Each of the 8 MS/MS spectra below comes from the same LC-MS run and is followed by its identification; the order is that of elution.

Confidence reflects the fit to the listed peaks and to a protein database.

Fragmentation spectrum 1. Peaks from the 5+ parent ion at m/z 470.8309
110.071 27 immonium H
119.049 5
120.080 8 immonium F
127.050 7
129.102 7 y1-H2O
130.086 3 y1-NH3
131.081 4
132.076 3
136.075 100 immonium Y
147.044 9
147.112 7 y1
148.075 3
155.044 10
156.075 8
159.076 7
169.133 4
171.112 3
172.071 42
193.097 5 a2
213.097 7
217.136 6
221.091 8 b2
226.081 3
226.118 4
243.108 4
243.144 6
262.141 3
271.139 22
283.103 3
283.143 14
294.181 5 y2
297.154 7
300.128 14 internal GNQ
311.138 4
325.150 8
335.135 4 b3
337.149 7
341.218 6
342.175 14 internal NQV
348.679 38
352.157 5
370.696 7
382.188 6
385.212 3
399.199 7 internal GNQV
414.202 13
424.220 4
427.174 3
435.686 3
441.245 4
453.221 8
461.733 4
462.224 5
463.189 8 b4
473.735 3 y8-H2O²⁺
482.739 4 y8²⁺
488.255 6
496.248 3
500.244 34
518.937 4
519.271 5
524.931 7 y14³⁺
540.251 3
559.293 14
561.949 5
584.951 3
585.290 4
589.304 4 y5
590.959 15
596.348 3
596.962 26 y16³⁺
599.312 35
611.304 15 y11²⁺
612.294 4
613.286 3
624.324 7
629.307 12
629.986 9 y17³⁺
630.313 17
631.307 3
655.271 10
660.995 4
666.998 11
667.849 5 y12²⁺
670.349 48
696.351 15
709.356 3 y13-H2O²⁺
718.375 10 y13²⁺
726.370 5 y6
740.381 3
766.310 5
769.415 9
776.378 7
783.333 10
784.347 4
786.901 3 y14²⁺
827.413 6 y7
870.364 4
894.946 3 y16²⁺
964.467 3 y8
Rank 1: YGNQVSEHTLGTVHTHSAHFK (prob. 99%)
Bonds covered: 14 of 20; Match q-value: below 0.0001; Neutral mass: 2349.118 Da

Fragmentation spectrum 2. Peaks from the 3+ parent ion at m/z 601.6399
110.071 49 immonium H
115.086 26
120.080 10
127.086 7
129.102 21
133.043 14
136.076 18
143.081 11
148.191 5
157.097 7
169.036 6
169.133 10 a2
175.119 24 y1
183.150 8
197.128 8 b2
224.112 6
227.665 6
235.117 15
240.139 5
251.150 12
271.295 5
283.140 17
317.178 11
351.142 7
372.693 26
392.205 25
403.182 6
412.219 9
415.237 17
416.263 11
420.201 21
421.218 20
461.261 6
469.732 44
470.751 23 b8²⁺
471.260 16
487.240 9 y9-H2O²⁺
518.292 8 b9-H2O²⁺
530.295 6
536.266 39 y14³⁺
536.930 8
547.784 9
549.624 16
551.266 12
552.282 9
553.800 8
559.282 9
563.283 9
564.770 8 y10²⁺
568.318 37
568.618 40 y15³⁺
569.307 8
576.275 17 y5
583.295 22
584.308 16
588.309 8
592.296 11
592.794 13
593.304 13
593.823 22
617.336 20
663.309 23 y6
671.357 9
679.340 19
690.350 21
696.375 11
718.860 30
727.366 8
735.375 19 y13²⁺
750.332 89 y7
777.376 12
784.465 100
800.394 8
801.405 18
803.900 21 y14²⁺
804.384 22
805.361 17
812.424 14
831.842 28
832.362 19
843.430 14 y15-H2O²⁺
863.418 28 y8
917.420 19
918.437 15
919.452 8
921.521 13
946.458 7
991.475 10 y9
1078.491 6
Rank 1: VPHLIDHQISSGENTR (prob. 99%)
Bonds covered: 10 of 15; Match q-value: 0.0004; Neutral mass: 1801.898 Da

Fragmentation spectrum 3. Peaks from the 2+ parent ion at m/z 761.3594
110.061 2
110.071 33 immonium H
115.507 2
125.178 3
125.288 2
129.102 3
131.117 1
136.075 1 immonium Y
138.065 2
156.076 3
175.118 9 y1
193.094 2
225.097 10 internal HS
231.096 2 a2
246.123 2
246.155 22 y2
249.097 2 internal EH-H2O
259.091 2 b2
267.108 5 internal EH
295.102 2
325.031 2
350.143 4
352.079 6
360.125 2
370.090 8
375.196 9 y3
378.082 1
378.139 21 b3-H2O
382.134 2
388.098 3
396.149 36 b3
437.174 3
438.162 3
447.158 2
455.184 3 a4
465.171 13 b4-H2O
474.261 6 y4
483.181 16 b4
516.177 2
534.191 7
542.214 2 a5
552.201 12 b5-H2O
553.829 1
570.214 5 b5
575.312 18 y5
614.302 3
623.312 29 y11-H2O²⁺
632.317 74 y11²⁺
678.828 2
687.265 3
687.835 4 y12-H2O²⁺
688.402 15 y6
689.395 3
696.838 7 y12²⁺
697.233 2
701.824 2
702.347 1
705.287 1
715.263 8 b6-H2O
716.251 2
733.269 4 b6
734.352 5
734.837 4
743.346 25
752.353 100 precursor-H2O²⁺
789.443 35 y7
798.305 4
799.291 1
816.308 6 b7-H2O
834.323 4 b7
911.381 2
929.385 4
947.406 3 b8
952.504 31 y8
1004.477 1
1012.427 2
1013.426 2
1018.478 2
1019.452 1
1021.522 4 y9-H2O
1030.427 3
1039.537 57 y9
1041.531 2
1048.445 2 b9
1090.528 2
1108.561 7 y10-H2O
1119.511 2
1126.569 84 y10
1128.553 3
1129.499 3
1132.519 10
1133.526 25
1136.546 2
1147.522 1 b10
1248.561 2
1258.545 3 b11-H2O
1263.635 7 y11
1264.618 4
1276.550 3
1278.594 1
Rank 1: EEHSSYTLTVEAR (prob. 99%)
Bonds covered: 12 of 12; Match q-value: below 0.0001; Neutral mass: 1520.704 Da

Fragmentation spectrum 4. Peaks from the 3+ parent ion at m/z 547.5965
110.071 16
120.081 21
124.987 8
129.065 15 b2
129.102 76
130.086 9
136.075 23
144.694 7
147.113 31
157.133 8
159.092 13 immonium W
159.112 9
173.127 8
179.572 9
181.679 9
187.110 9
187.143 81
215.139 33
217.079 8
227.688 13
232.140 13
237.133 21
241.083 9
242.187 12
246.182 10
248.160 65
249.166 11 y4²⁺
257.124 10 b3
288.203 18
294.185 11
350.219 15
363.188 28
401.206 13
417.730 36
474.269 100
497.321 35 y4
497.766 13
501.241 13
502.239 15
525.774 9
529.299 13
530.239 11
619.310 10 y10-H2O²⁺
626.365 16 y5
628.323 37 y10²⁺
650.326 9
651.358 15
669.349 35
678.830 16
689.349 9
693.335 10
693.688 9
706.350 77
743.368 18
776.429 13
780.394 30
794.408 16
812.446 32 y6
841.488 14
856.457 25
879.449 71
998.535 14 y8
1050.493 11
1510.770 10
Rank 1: GAQEPC[Carbamidomethyl]SVWEPPKR (prob. 90%)
Bonds covered: 7 of 13; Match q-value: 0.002; Neutral mass: 1639.768 Da

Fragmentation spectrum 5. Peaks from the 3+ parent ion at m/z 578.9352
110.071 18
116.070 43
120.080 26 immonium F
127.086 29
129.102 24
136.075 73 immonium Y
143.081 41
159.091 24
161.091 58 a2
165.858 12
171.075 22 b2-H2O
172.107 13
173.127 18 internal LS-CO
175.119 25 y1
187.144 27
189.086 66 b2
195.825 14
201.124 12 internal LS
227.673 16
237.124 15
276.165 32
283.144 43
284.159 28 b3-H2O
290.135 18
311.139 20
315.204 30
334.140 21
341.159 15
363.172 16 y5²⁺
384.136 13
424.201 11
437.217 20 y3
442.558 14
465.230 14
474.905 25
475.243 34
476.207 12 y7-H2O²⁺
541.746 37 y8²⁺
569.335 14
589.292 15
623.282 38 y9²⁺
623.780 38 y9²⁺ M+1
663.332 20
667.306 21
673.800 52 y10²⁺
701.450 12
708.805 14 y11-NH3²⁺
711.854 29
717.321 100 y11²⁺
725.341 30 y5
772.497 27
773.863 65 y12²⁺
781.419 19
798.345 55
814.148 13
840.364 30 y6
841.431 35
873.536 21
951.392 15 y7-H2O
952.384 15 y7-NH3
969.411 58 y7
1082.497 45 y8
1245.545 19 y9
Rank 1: STLSTYLEDC[Carbamidomethyl]KFDR (prob. 99%)
Bonds covered: 10 of 13; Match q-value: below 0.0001; Neutral mass: 1733.784 Da

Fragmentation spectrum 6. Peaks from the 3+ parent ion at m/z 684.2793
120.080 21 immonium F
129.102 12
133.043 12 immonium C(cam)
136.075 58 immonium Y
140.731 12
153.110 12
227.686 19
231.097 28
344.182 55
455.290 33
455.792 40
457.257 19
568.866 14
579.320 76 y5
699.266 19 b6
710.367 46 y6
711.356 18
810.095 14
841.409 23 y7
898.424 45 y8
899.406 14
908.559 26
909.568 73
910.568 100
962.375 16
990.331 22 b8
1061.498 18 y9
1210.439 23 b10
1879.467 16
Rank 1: VTHDMDMC[Carbamidomethyl]YGMMGSLFR (prob. 90%)
Bonds covered: 6 of 16; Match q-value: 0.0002; Neutral mass: 2049.816 Da

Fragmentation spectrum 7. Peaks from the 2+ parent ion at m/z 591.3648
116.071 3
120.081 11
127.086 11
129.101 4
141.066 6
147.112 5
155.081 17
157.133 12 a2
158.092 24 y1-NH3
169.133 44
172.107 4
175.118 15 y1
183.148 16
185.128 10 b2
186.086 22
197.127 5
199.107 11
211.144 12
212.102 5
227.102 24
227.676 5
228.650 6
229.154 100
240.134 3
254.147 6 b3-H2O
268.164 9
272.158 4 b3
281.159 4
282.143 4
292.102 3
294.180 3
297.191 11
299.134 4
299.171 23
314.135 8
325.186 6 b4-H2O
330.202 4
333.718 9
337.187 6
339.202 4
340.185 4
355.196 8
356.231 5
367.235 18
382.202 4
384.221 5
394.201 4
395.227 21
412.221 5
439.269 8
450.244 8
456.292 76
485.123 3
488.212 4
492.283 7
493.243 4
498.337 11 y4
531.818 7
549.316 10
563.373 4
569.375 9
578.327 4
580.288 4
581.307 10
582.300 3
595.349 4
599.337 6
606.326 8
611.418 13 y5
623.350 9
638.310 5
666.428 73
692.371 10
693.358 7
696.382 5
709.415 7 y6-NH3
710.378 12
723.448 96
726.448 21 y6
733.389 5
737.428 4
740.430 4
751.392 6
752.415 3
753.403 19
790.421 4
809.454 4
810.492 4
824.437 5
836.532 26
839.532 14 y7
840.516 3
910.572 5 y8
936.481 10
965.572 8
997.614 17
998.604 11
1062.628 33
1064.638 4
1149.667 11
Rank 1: LASALDLPLLR (prob. 90%)
Bonds covered: 7 of 10; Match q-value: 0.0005; Neutral mass: 1180.715 Da
Another precursor seems to contribute: NALGPGLSPELGPLPALR (3+), giving b2 186.086, b3 299.171, y4 456.292, y5 569.375, b7 623.350, y6 666.428, b8 710.378, y7 723.448, y8 836.532, b10 936.481, y9 965.572, y10 1062.628

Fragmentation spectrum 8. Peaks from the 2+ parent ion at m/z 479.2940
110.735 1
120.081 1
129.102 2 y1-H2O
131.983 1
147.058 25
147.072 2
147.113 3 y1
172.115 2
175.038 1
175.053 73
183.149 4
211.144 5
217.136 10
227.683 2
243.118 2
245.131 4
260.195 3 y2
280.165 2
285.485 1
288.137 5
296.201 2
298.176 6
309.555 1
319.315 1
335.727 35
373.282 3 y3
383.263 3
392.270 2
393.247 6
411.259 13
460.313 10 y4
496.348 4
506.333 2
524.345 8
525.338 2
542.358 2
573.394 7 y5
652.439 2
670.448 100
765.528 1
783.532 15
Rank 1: RNNISILK (prob. 90%)
Bonds covered: 5 of 7; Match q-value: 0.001; Neutral mass: 956.573 Da

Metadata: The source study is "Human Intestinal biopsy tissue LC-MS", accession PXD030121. Organism(s): Homo sapiens. Biopsy ground in liquid nitrogen, TCA/acetone precipitation, urea solubilisation, reduction/alkylation, trypsin digestion; EASY-nLC 1200 nanoflow LC, Orbitrap Exploris 480, label-free. Sample details: material: colon biopsy tissue; clinical group: severe ulcerative colitis; treatment: none (no infliximab history). Peptides were produced with trypsin as the protease. Instrument used: Orbitrap Exploris 480. Fragmentation used: HCD.